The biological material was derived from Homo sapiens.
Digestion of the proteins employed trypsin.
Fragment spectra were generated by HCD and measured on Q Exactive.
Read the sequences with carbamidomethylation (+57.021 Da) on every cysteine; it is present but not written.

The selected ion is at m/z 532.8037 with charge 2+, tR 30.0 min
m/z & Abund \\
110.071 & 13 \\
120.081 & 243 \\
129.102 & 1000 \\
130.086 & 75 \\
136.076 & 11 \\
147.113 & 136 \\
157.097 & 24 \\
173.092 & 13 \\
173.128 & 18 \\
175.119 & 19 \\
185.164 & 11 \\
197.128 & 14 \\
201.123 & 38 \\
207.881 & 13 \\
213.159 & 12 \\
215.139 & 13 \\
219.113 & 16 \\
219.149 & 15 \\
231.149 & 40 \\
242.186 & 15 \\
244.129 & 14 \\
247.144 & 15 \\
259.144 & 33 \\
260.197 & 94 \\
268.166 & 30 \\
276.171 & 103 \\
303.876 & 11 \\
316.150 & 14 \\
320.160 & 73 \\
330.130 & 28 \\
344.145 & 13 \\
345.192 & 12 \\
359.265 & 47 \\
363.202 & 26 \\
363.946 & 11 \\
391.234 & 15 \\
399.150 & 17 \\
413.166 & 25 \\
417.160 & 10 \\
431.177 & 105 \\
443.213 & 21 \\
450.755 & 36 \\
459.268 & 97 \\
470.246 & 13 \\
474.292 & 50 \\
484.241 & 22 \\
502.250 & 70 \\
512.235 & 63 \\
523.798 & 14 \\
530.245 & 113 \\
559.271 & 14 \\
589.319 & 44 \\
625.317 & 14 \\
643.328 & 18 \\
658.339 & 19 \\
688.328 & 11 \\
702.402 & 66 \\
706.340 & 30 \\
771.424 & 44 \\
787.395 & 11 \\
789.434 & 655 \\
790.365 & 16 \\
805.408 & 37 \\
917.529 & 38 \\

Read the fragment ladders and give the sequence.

Precursor (2+) at m/z 532.8037: neutral mass 1063.593 Da.

y series read C-terminus first; origin at water plus a proton (19.018):
y1 147.113: +128.095 = K
y2 260.197: +113.084 = L/I
y3 359.265: +99.068 = V
y4 474.292: +115.027 = D
y5 589.319: +115.027 = D
y6 702.402: +113.083 = L/I
y7 789.434: +87.032 = S
y8 917.529: +128.095 = K
Spacing between the final y ion and MH+: 147.07 = F

Take a proton (1.007) as the start and read the b series from the N-terminus:
b2 276.171: +275.164 = perhaps F + K (order unknown)
b3 363.202: +87.031 = S
b? 706.340: +343.138 = a gap that this step does not resolve
b? 805.408: +99.068 = V
How far from the last b ion to MH+ minus water? 241.18 = perhaps K + L/I (order unknown)

The peptide in the match is FKSLDDVIK, at 1063.591 Da by calculation. The steps do not tell L from I, so the letters chosen there are not shown by the ladders.

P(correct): 0.99
Fragment ions: Imm-F (120.081), y1-H2O (129.102), y1-NH3 (130.086), y1 (147.113), int SL-CO (173.128), int VI-CO (185.164), int SL (201.123), int VI (213.159), y2-H2O (242.186), b2-NH3 (259.144), y2 (260.197), b2 (276.171), int SLD (316.150), int DDV (330.130), int LDD (344.145), b3-H2O (345.192), y3 (359.265), b3 (363.202), int SLDD (431.177), int LDDV (443.213), y8-NH3++ (450.755), y8++ (459.268), y4 (474.292), prec-H2O++ (523.798), y5 (589.319), b6-H2O (688.328), y6 (702.402), b6 (706.340), y7-H2O (771.424), b7-H2O (787.395), y7 (789.434), b7 (805.408), y8 (917.529)